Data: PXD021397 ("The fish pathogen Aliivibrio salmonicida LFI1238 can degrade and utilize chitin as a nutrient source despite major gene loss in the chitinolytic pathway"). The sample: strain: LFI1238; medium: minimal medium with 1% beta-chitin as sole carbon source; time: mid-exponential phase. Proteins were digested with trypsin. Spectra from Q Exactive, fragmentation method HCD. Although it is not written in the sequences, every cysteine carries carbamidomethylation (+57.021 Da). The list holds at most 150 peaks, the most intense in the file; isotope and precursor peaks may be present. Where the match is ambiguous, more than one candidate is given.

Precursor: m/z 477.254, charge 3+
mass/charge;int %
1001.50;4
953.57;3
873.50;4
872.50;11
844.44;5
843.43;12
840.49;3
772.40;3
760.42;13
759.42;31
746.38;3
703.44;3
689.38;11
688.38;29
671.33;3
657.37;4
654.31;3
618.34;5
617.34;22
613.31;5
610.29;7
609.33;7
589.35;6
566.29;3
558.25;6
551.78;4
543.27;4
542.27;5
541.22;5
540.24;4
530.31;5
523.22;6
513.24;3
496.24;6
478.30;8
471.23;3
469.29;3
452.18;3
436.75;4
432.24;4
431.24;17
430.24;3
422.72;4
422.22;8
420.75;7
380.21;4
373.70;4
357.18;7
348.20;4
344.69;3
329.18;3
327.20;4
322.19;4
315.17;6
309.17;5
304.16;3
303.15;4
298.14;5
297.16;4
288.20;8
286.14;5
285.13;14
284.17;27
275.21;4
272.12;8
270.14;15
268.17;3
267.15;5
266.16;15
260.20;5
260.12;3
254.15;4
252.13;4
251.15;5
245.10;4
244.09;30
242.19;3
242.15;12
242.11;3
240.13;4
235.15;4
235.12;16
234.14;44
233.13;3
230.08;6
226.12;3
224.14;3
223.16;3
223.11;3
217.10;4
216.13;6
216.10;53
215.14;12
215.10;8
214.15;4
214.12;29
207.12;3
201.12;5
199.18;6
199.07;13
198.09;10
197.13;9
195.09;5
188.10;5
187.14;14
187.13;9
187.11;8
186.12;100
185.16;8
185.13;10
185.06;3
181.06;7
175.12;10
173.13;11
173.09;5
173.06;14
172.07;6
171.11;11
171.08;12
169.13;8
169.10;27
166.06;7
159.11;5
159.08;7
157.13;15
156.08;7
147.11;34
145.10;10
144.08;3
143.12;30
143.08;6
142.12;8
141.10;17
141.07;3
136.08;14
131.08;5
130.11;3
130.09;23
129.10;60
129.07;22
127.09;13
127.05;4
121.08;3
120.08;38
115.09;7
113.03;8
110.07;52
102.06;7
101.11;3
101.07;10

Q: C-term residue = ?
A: K, that is, lysine.

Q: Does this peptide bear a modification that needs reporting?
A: No, none.

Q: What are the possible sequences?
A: TNVDGALAASVFHK
Assignment confidence: very high

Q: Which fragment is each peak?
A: 129.10 y1-H2O, 216.10 b2, 110.07 imm. H, 120.08 imm. F, 147.11 y1, 759.42 y7, 244.09 internal-DGA, 688.38 y6, 284.17 y2, 130.09 y1-NH3, 617.34 y5, 431.24 y3, 266.16 y2-H2O, 760.42 y7 13C, 199.07 b2-NH3, 242.15 internal-GAL, 689.38 y6 13C, 872.50 y8, 198.09 b2-H2O, 272.12 internal-VDG, 357.18 internal-DGAL, 558.25 b6, 315.17 b3, 541.22 b6-NH3, 618.34 y5 13C, 298.14 b3-NH3, 309.17 y5^2, 530.31 y4, 188.10 a2, 245.10 internal-DGA 13C, 873.50 y8 13C, 432.24 y3 13C, 436.75 y8^2, 540.24 b6-H2O, 380.21 y7^2, 297.16 b3-H2O, 217.10 b2 13C, 329.18 internal-AASV, 471.23 internal-SVFH, 101.11 imm. K, 344.69 y6^2, 121.08 imm. F 13C, 130.11 y1-H2O 13C, 654.31 b7-NH3, 671.33 b7
Likely co-fragmented peptide: NVLTGTPHIFDSK/3 at m/z 476.92, with 214.12 b2, 234.14 y2, 327.20 b3, 496.24 y4, 609.33 y5, 746.38 y6, 843.43 y7, 1001.50 y9